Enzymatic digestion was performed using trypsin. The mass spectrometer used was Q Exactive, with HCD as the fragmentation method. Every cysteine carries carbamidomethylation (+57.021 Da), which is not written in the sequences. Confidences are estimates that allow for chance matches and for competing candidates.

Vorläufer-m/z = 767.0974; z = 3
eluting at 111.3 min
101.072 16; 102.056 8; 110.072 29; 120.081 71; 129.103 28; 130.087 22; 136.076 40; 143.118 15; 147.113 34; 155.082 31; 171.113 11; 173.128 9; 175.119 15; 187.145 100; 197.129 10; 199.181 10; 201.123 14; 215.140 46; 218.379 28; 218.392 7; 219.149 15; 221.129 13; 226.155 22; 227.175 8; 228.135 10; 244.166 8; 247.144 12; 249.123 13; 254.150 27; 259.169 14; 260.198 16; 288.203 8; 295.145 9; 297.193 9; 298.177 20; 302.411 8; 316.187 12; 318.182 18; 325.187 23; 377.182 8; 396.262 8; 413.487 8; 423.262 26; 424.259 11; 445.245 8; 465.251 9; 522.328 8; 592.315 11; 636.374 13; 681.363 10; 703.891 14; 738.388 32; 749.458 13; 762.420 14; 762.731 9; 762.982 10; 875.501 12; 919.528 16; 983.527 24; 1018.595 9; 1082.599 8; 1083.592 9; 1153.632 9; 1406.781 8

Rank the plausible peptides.
* TLTFFVALPGVAVSM[+15.9949]LNVYLK: firm

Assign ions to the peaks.
Imm-F 120.081, y1-H2O 129.103, y1-NH3 130.087, Imm-Y 136.076, internal-VA-CO 143.118, y1 147.113, internal-PG 155.082, internal-VA 171.113, a2 187.145, b2-H2O 197.129, b2 215.140, internal-FV-CO 219.149, internal-TF-CO 221.129, internal-LN 228.135, internal-FV 247.144, internal-TF 249.123, internal-PGV 254.150, y2 260.198, internal-FF 295.145, b3-H2O 298.177, b3 316.187, internal-FVA 318.182, internal-PGVA 325.187, internal-NVY 377.182, y3 423.262, internal-PGVAV 424.259, b4-H2O 445.245, internal-FFVA 465.251, y4 522.328, b5-H2O 592.315, y5 636.374, y13++ 703.891, y6 749.458, b7-H2O 762.420, b8-H2O 875.501, y8-CH4SO 919.528, y8 983.527, y9-CH4SO 1018.595, y9 1082.599, y10 1153.632, y13 1406.781

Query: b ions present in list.
b2 and b3.